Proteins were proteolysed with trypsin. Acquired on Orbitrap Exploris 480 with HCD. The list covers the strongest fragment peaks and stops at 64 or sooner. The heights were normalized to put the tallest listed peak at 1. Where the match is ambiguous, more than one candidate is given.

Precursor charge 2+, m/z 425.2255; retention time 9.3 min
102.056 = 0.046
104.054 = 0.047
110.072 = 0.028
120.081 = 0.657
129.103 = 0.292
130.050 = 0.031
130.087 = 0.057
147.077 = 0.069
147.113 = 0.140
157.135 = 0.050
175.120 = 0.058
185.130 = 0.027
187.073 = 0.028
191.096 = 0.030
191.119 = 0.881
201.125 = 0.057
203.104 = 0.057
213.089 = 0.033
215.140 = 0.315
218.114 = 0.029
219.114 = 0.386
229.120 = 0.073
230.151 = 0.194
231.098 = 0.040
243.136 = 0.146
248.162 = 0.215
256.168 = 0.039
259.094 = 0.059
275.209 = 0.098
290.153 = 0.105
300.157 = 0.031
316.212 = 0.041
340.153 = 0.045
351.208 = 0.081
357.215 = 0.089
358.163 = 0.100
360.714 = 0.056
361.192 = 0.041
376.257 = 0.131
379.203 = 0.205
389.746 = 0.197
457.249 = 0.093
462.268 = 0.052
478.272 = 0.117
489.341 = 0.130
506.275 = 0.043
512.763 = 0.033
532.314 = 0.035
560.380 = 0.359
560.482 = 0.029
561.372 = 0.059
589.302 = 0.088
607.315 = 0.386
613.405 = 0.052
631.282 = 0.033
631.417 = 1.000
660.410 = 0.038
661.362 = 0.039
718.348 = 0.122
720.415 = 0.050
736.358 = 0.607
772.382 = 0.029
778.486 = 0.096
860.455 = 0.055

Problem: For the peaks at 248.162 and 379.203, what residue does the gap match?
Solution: Delta = 131.041; match: methionine (M) (residue mass 131.040).

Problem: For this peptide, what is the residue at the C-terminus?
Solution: Lysine, i.e. K.

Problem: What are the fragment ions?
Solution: 147.113 is y1 +K, 248.162 is y2 +T, 379.203 is y3 +M, 478.272 is y4 +V, 607.315 is y5 +E, 736.358 is y6 +E, 243.136 is b2 +IE, 129.103 is y1-H2O, 130.087 is y1-NH3, 230.151 is y2-H2O, 361.192 is y3-H2O, 589.302 is y5-H2O, 718.348 is y6-H2O, 215.140 is a2, 340.153 is internal-EEV-H2O, 358.163 is internal-EEV, 102.056 is imm E, 104.054 is imm M

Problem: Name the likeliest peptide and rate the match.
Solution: IEEVMTK (99%)
Likely also present: AFAALTKK, charge 2, m/z 425.27; its peaks: 219.114 is b2, 275.209 is y2, 290.153 is b3, 376.257 is y3, 489.341 is y4, 560.380 is y5, 631.417 is y6, 778.486 is y7